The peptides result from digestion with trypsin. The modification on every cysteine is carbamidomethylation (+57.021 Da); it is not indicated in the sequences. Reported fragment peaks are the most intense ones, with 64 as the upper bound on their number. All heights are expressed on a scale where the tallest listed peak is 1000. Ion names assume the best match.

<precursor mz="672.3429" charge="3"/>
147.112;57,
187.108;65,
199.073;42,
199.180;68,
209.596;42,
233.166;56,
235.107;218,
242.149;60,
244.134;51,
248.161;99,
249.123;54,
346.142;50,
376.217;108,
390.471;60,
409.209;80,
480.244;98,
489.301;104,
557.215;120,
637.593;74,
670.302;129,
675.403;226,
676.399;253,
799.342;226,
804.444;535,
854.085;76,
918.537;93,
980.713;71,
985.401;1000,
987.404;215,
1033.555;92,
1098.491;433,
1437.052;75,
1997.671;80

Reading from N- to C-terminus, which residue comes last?
Lysine, written K.

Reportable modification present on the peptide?
Yes; cyclisation to pyroglutamate on the N-terminus.

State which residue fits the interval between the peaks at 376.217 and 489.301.
The gap is 113.084, which matches leucine or isoleucine (L/I), residue mass 113.084.

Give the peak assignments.
147.11 (y1+ +K) | 248.16 (y2+ +T) | 376.22 (y3+ +Q) | 489.30 (y4+ +L) | 675.40 (y6+ +SV) | 804.44 (y7+ +E) | 557.22 (b4+) | 670.30 (b5+ +L) | 799.34 (b6+ +E) | 985.40 (b8+ +AD) | 1098.49 (b9+ +L) | 187.11 (int SV) | 242.15 (int LQ)

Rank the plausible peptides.
(pyro)-QRCELEADLIESVLQTK (0.99)

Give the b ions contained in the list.
b4, b5, b6, b8 and b9.

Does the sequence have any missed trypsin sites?
The chain stayed uncut after R2, which makes 1.